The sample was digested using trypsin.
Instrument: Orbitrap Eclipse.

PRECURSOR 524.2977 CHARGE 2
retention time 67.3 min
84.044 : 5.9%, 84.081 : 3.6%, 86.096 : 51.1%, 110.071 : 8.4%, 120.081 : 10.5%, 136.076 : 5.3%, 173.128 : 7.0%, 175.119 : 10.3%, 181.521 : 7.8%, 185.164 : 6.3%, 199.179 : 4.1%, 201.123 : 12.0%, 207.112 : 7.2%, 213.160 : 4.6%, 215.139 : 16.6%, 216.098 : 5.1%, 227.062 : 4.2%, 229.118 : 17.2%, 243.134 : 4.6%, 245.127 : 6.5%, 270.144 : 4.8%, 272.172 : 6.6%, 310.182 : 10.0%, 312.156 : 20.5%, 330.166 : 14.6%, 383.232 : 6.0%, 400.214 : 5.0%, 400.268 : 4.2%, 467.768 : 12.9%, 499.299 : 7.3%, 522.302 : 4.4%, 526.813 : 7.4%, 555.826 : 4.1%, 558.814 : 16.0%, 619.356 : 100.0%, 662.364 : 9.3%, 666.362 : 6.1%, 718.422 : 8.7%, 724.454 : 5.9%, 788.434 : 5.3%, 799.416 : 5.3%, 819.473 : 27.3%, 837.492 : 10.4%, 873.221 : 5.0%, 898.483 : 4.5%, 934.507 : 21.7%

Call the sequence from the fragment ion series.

The precursor sits at m/z 524.2977 with charge 2+, so the neutral mass is 1046.581 Da.

y series, read from the C-terminus, beginning at water plus a proton (19.018):
y1 175.119: +156.101 = R
y(n) 522.302: +347.183 = a stretch that the mass alone does not identify
y(n) 619.356: +97.054 = P
y(n) 718.422: +99.066 = V
y(n) 819.473: +101.051 = T
y(n) 934.507: +115.034 = D
Beyond the last y ion, up to the whole peptide (MH+): 113.08 = L/I

b ladder, starting at 1.007 for a proton, read from the N-terminus:
b2 229.118: +228.111 = a mass that would fit D + L/I, or E + V, or M + P
b3 330.166: +101.048 = T

Together the steps give LDTVP{347.183}R, with each open stretch written as its mass. I and L are not distinguished.

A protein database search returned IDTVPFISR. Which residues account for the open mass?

The gap of 347.183 is FIS, calculated 347.185.
The peptide's calculated mass is 1046.576 Da.

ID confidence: 99%
Fragment assignments: 86.096 is immonium L/I, 120.081 is immonium F, 175.119 is y1, 201.123 is a2, 229.118 is b2, 245.127 is y2-NH3, 310.182 is y5++, 312.156 is b3-H2O, 330.166 is b3, 522.302 is y4, 619.356 is y5, 718.422 is y6, 819.473 is y7, 934.507 is y8